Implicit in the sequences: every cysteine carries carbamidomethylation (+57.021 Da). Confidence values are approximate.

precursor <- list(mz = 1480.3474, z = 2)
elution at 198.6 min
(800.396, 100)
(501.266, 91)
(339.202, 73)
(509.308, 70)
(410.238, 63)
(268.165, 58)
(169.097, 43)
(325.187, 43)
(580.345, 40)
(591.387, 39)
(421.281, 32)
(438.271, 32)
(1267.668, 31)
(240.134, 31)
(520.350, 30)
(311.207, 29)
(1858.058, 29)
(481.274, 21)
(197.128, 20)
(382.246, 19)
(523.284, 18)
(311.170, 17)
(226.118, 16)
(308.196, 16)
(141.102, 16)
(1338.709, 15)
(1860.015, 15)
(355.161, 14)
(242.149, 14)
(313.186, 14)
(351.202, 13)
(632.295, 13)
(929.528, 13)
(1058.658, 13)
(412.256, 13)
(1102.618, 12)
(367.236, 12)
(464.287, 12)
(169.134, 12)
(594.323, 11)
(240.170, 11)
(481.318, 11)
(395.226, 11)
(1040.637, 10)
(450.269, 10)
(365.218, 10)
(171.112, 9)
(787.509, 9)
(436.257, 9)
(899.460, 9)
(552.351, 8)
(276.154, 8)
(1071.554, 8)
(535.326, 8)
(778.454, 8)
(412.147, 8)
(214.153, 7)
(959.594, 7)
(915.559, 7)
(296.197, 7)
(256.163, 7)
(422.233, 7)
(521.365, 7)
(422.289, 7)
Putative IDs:
1. APAVAVAPTPVQPPIIVAPVATVPAMPQEK (99%)
Molecular formula: C137H227N33O37S
Calculated mass: 2958.6616 Da
Precursor error: +6.3 ppm
Explained intensity: 79%
Organism: Homo sapiens
Neutral mass: 2958.680 Da
Order not fixed by the main ion series: A1-P2, P8-Q12, P13-V17, P19-V20, A21-T22, P24-M26, P27-Q28, E29-K30
Assignments:
800.40 → y7
501.27 → y4
339.20 → b4
509.31 → b6
410.24 → b5
268.17 → int(PAV)
169.10 → b2
325.19 → int(PVQ)
580.35 → b7
591.39 → int(PPIIVA)
421.28 → int(PPII)
438.27 → int(PAVAV)
1267.67 → y12
240.13 → b3
520.35 → int(PPIIV)
311.21 → a4
1858.06 → y18
197.13 → int(PV)
382.25 → a5
523.28 → int(PTPVQ)
226.12 → int(QP)
308.20 → int(PPI)
141.10 → a2
1338.71 → y13
355.16 → int(PQE)
242.15 → int(AVA)
929.53 → y18(2+)
1102.62 → b12
367.24 → int(VAPV)
169.13 → int(PV-CO)
395.23 → int(PTPV)
171.11 → int(AV)
436.26 → int(QPPI)
899.46 → y8
552.35 → a7
276.15 → y2
1071.55 → y10

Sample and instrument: Sample organism: Homo sapiens. Sample conditions: material: breast tumour tissue (FFPE) spiked with super-SILAC mix. Digestion protease: trypsin. Ions fragmented via HCD.